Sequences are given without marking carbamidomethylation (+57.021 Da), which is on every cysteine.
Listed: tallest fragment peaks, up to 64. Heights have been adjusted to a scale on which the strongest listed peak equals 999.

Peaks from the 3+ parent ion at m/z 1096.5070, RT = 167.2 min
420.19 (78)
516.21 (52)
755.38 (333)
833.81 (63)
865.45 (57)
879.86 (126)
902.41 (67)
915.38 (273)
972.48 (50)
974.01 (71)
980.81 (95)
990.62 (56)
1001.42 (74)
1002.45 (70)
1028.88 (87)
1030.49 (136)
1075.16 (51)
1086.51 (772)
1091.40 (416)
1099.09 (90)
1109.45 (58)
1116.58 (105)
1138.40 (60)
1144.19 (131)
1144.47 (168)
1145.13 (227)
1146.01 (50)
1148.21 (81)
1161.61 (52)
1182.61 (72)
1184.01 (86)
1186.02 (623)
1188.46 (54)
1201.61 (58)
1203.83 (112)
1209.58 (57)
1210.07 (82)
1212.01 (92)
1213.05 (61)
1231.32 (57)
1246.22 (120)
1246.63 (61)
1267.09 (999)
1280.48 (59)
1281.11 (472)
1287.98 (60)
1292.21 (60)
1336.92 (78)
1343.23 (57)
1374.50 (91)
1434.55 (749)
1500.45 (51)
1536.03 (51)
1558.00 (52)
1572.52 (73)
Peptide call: GMELLAIHQYMNQHYNLDDMDYGDMAAK
ID confidence: 0.99
Elemental formula: C141H211N37O46S4
Species: Desulfococcus multivorans
Explained peaks: 1267.09 = b21(2+); 1086.51 = b18(2+); 1434.55 = b24(2+); 755.38 = y7; 915.38 = b15(2+); 1144.47 = b19(2+); 879.86 = y15(2+); 1116.58 = y10; 1212.01 = y20(2+); 1028.88 = b17(2+); 1148.21 = y19(2+); 1336.92 = y22(2+); 420.19 = y4; 1001.42 = y9; 833.81 = b14(2+); 1280.48 = y21(2+); 1231.32 = y11; 865.45 = b8; 1209.58 = b20(2+); 1500.45 = b25(2+); 972.48 = b16(2+)

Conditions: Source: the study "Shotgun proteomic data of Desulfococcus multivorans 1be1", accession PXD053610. The sample under study is from Desulfococcus multivorans DSM 2059. Conditions of this sample: strain: 1be1 (DSM 2059); material: cells; extract: whole-cell lysate, tryptic digest (soluble proteins, shotgun). Digestion was done with trypsin. Instrument for these spectra: Bruker Daltonics amaZon series. Expect fragment mass errors of up to 0.5 m/z.